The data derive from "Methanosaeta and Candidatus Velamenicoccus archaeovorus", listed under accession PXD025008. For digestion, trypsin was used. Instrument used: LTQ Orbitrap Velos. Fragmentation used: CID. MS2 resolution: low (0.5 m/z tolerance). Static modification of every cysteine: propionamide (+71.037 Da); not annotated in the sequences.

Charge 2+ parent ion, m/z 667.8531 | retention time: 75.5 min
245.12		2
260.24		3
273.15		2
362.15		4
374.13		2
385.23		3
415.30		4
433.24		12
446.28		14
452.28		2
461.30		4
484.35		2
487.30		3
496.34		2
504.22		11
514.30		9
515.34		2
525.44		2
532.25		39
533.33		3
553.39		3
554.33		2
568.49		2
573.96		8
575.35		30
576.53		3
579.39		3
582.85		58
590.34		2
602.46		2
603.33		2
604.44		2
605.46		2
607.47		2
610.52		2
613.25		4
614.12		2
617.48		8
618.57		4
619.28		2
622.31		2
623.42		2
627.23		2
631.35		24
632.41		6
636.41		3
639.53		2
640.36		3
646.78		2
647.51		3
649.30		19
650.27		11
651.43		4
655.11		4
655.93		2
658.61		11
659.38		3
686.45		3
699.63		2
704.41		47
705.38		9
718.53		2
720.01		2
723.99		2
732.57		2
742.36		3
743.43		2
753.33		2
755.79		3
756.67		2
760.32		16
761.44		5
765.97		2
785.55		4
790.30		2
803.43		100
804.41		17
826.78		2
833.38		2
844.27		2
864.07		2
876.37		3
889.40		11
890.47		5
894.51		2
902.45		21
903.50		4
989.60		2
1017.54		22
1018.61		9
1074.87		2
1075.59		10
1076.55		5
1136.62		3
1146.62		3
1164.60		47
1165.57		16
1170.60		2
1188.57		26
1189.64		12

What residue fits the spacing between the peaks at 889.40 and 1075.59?
The residue mass of tryptophan (W) is 186.08, which matches the gap of 186.19.

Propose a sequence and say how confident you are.
AVFDVVEEWLK [99%]

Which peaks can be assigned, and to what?
y(2) 260.24, b(4)-H2O 415.30, b(4) 433.24, y(3) 446.28, b(5)-H2O 514.30, b(5)-H2O M+1 515.34, b(5) 532.25, b(5) M+1 533.33, y(4) 575.35, y(4) M+1 576.53, y(9)++ 582.85, a(6) 603.33, b(6)-H2O 613.25, b(6) 631.35, parent-H2O++ 658.61, y(5)-H2O 686.45, y(5) 704.41, y(5) M+1 705.38, b(7)-H2O 742.36, b(7) 760.32, b(7) M+1 761.44, y(6) 803.43, y(6) M+1 804.41, b(8) 889.40, b(8) M+1 890.47, y(7) 902.45, y(7) M+1 903.50, y(8) 1017.54, y(8) M+1 1018.61, b(9) 1075.59, b(9) M+1 1076.55, y(9)-H2O 1146.62, y(9) 1164.60, y(9) M+1 1165.57, b(10)-H2O 1170.60, b(10) 1188.57, b(10) M+1 1189.64

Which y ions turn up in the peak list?
y2, y3, y4, y5, y6, y7, y8 and y9.

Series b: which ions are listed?
b4, b5, b6, b7, b8, b9 and b10.

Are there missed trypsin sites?
Zero missed sites.